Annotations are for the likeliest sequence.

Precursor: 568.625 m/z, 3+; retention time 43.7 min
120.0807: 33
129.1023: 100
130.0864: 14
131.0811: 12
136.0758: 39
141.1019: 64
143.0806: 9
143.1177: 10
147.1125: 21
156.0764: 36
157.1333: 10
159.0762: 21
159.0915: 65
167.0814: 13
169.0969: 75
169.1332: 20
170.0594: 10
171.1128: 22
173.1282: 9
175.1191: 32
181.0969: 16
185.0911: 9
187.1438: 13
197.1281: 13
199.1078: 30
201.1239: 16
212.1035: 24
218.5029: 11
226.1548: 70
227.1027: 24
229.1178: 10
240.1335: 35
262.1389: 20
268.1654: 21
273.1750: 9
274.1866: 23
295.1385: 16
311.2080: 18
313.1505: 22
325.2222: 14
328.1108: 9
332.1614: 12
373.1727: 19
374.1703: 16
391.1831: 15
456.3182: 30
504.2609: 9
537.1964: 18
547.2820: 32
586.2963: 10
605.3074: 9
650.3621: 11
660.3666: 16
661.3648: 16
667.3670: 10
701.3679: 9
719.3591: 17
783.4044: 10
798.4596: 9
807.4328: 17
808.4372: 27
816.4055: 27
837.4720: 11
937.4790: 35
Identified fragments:
  147.1125 y1
  262.1389 y2
  391.1831 y3
  504.2609 y4
  605.3074 y5
  719.3591 y6
  816.4055 y7
  159.0762 b2
  129.1023 y1-H2O
  130.0864 y1-NH3
  373.1727 y3-H2O
  783.4044 b7-H2O
  131.0811 a2
  159.0915 imm(W)
Best hit: TGWKLNTSPNTIEDK, 0.99
Modified residues: none
Formula: C74H118N20O26
Explained intensity: 25%
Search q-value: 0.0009

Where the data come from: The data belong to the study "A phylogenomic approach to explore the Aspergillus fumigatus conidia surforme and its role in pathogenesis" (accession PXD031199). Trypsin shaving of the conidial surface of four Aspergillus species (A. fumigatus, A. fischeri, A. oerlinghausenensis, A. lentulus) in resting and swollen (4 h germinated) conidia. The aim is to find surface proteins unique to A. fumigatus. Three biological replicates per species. Sample conditions: material: conidial surface peptides (trypsin shaving); medium: potato dextrose agar. Digestion protease: trypsin. Measurements were performed with Q Exactive HF as the instrument.